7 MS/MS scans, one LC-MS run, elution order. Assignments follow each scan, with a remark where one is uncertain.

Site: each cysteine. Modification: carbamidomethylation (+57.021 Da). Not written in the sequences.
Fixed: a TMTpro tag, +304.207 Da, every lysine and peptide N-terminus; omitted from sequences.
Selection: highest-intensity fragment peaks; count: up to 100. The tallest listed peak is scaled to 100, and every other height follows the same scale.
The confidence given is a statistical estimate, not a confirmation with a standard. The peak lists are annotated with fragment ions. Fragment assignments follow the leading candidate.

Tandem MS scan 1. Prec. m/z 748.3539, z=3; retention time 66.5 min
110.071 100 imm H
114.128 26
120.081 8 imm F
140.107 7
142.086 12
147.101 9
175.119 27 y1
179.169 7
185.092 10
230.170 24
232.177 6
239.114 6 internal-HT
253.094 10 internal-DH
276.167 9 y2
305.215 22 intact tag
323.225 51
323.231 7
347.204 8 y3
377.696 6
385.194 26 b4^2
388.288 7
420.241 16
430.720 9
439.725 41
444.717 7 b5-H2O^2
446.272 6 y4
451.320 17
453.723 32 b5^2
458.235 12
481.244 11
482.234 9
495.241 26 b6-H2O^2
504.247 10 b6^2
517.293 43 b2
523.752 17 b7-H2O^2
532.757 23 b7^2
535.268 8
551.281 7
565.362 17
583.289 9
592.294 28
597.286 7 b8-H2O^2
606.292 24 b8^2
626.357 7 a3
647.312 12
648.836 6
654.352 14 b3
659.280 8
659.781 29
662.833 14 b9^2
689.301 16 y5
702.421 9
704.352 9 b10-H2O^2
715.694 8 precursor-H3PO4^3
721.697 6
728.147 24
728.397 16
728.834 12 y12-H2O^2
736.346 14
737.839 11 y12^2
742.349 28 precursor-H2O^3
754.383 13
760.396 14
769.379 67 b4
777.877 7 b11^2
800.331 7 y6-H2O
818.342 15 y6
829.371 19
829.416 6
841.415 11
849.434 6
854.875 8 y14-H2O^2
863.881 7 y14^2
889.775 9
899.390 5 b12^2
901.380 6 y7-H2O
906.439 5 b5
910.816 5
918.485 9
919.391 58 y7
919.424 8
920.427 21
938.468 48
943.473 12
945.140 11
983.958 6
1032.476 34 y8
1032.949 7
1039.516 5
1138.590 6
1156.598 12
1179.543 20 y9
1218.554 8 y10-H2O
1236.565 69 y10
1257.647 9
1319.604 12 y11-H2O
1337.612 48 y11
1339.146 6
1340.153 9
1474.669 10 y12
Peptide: PDHDHTGFLTEY(+79.97)VATR, 99%
Monoisotopic mass: 2242.0381 Da
Bonds covered: 14 of 15
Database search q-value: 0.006
Source protein: Mitogen-activated protein kinase 1 (MAPK1, P28482)
Protein's organism: Homo sapiens
Specificity: one end was not made by the enzyme
Order taken from the database: P1-D2

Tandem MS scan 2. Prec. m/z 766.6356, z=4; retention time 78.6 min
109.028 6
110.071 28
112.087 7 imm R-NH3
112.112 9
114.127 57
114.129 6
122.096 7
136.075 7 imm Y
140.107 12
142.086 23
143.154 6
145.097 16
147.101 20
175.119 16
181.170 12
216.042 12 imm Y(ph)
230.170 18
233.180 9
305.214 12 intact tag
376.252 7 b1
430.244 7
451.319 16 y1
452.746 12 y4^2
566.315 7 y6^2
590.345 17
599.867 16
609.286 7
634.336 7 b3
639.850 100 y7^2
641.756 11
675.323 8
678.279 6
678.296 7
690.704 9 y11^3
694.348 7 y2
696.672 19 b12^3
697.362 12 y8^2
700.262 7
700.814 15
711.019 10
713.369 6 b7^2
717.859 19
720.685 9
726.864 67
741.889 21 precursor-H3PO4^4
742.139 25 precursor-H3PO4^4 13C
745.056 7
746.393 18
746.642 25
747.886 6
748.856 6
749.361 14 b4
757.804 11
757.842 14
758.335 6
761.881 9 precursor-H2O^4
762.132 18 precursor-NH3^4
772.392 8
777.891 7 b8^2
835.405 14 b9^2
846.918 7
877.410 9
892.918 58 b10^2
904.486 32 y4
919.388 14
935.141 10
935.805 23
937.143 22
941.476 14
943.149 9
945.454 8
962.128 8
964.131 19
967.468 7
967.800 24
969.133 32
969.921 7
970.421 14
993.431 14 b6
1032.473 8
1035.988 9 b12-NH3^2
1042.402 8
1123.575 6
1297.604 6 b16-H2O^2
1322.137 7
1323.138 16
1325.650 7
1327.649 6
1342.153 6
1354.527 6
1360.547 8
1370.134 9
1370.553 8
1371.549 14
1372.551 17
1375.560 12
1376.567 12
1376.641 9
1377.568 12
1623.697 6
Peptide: AEEDEDKEDDFRAPLY(+79.97)K picked at isotope +1, 99%
Monoisotopic mass: 3061.5103 Da
Bonds covered: 13 of 16
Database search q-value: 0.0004
Source protein: Palmitoyltransferase ZDHHC5 (ZDHHC5, Q9C0B5)
Protein's organism: Homo sapiens
Order taken from the database: E5-D6, P14-L15

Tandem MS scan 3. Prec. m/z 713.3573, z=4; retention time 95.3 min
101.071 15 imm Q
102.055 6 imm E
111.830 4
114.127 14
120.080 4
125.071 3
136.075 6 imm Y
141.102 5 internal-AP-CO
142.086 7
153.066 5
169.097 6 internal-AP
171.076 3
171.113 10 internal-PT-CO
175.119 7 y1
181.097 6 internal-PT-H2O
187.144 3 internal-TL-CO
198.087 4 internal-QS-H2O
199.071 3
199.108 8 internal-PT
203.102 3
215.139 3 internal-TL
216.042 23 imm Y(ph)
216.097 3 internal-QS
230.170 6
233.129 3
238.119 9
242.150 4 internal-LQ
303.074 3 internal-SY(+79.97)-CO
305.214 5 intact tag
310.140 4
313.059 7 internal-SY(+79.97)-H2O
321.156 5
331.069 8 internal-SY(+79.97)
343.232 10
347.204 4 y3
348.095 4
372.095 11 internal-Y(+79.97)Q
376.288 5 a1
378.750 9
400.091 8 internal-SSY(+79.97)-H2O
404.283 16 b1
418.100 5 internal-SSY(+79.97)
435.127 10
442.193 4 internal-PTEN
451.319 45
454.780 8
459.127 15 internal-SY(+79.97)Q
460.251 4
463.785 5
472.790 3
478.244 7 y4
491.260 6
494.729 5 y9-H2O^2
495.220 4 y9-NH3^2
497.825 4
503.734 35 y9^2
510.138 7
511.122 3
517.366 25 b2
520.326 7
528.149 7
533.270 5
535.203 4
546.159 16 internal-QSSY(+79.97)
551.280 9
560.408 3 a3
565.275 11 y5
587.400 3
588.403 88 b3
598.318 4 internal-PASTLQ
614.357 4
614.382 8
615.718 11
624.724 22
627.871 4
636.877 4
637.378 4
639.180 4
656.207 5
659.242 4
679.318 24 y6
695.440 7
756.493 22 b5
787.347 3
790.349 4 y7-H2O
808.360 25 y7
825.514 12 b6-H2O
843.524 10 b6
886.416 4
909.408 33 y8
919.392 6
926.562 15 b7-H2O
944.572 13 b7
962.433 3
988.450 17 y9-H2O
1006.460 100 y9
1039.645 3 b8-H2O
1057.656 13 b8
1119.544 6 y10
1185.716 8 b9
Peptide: VLAPASTLQSSY(+79.97)QIPTENSMTAR picked at isotope +1, 90% or VLAPASTLQSS(+79.97)YQIPTENSMTAR picked at isotope +1, 5%
Monoisotopic mass: 2848.4003 Da
Bonds covered: 17 of 22
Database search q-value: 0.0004
Source protein: Desmoglein-2 (DSG2, Q14126)
Protein's organism: Homo sapiens
Order taken from the database: P4-A5, S10-Q13, T21-A22

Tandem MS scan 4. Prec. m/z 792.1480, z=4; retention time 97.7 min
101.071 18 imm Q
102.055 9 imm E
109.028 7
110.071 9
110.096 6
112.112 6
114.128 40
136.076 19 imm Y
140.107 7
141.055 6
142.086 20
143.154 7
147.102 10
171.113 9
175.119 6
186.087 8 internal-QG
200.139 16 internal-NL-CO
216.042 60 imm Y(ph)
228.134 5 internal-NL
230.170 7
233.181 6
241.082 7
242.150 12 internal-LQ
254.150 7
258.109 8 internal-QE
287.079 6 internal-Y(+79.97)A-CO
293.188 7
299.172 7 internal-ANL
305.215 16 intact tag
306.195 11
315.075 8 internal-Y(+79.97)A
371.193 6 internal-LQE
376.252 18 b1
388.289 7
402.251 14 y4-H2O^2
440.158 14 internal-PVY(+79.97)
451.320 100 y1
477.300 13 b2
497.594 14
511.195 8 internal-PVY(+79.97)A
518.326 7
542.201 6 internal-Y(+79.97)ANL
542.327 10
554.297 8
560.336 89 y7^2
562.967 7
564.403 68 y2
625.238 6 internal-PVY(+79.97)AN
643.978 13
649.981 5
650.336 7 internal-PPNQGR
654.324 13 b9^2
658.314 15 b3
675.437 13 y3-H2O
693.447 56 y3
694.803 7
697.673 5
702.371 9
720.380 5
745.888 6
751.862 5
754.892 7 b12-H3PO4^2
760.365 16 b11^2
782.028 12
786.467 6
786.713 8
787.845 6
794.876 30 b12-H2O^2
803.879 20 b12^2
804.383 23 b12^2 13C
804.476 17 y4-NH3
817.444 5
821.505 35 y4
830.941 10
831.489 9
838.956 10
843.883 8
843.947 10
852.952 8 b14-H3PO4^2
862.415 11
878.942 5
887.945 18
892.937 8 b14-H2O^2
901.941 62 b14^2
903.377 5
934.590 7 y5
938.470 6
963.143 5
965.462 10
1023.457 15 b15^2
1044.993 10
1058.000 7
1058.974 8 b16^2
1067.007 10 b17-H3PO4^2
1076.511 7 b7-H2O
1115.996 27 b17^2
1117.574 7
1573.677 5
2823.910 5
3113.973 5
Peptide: ATT(+79.97)PPNQGRPDSPVY(+79.97)ANLQELK picked at isotope +1, 98%
Monoisotopic mass: 3163.5601 Da
Bonds covered: 14 of 21
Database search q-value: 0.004
Source protein: Rho GTPase-activating protein 12 (ARHGAP12, Q8IWW6)
Protein's organism: Homo sapiens
Order taken from the database: P4-R9, P10-D11, P13-V14

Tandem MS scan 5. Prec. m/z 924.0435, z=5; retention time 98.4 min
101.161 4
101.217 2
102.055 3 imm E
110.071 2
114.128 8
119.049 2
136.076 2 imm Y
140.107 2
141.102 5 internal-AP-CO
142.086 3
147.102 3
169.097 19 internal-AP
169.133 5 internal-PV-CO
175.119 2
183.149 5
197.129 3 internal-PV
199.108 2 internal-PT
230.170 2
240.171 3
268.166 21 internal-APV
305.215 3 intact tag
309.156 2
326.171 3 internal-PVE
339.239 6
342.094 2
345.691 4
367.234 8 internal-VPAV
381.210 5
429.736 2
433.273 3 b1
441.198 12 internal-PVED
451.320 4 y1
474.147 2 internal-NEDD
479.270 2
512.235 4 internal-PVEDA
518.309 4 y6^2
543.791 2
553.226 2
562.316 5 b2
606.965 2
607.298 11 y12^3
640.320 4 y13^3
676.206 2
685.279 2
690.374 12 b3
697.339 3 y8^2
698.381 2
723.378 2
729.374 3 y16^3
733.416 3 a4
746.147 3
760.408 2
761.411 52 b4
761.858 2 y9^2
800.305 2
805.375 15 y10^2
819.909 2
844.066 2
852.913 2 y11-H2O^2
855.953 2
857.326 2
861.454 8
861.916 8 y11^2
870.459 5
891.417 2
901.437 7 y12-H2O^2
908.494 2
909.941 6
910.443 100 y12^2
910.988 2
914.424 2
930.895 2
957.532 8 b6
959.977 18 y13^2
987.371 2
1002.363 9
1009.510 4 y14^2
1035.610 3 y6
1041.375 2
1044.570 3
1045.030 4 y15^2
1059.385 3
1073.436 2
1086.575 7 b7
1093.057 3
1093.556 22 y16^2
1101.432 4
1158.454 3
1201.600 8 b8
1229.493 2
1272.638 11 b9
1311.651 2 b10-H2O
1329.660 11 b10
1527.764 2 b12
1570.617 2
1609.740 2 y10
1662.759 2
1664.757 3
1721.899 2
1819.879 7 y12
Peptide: QEQAPVEDAGPTGANEDDSDVPAVVPLSEY(+79.97)DAVEREK picked at isotope +1, 95%
Monoisotopic mass: 4614.1784 Da
Bonds covered: 21 of 36
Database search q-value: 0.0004
Source protein: A-kinase anchor protein 12 (AKAP12, Q02952)
Protein's organism: Homo sapiens
Order taken from the database: P5-V6, P11-T12, G13-V21, Y30-D31, A32-E36

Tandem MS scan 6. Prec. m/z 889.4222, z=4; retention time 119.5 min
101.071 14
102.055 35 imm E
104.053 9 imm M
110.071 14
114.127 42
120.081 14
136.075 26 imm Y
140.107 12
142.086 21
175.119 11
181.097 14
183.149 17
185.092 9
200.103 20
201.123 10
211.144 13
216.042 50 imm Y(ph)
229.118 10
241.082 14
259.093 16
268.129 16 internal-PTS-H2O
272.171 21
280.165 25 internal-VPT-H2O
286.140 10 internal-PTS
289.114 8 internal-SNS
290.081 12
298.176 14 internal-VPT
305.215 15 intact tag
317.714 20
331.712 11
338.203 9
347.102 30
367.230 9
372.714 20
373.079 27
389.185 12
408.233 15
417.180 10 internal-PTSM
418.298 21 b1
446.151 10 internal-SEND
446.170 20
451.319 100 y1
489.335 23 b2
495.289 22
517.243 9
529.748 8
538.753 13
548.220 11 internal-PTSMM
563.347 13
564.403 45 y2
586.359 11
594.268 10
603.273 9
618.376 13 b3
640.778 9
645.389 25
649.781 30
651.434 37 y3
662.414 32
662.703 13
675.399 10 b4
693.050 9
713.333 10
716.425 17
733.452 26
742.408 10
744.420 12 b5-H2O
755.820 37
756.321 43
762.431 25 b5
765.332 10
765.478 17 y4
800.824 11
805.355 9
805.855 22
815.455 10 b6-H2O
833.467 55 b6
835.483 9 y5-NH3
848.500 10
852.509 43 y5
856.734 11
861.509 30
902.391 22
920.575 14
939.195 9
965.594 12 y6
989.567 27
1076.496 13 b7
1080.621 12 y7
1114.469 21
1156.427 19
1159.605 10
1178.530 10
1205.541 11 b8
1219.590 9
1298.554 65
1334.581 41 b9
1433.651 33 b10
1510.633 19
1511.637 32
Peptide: LAEGSAY(+79.97)EEVPTSMMYSENDISNSIK picked at isotope +1, 99%
Monoisotopic mass: 3552.6538 Da
Bonds covered: 17 of 25
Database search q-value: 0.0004
Source protein: 1-phosphatidylinositol 4,5-bisphosphate phosphodiesterase gamma-1 (PLCG1, P19174)
Protein's organism: Homo sapiens
Order taken from the database: P11-N19

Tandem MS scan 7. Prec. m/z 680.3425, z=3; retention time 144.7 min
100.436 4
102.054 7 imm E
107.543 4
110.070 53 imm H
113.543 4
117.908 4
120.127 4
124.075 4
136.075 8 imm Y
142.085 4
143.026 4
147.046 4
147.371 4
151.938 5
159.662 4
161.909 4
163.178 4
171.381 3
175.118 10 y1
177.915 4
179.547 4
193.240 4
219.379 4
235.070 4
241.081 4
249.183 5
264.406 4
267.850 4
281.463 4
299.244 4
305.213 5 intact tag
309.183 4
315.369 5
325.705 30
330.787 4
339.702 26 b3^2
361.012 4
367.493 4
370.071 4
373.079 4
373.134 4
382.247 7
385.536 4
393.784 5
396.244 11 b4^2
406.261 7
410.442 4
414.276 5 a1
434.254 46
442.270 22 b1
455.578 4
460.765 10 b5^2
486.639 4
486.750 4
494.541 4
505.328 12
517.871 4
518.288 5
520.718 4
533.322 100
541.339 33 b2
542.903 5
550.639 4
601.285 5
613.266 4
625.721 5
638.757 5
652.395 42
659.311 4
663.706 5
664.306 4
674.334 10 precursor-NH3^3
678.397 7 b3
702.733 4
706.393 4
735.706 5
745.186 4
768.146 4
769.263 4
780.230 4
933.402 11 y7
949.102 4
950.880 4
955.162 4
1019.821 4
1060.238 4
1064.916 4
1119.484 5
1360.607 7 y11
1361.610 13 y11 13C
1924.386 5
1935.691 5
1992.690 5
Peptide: HVHLENATEY(+79.97)ATLR picked at isotope +1, 45% or none of these, 55%

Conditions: The biological material was derived from Homo sapiens. Conditions of this sample: strain: Panc 04.03; material: pancreatic cancer cells. Digestion was done with trypsin. Acquired on Orbitrap Exploris 480 with HCD.